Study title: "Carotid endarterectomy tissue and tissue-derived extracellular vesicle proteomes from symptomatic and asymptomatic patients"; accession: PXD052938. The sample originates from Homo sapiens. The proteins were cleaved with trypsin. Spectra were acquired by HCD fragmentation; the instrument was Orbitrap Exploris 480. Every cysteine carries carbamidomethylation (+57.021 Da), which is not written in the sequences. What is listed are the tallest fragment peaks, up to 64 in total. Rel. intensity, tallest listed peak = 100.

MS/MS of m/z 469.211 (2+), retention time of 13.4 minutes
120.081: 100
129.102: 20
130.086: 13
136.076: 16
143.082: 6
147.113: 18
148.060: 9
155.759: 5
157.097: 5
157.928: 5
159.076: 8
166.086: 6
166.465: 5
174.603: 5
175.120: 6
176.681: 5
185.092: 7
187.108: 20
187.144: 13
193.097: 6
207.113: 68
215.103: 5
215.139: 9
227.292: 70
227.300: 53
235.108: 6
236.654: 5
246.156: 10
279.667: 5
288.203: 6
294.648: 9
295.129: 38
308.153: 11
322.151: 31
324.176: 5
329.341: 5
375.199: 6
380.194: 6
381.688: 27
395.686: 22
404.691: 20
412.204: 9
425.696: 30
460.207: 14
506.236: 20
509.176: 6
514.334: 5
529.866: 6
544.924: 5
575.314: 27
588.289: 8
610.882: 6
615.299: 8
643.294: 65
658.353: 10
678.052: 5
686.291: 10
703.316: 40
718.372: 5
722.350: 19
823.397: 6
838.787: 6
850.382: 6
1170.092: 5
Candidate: SFDRHFE 99%
Modified residues: none
Explained intensity: 48%
Bonds covered: 6 of 6
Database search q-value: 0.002
Measured neutral mass: 936.407 Da
Cleavage: one end was not made by the enzyme
Order not shown by the fragments: none
Fragment annotation: 120.08 immonium F, 148.06 y1, 207.11 a2, 235.11 b2, 294.65 y4²⁺, 295.13 y2, 322.15 b5²⁺, 395.69 b6²⁺, 425.70 y6²⁺, 460.21 precursor-H2O²⁺, 506.24 b4, 588.29 y4, 615.30 a5, 643.29 b5, 686.29 y5-NH3, 703.32 y5, 850.38 y6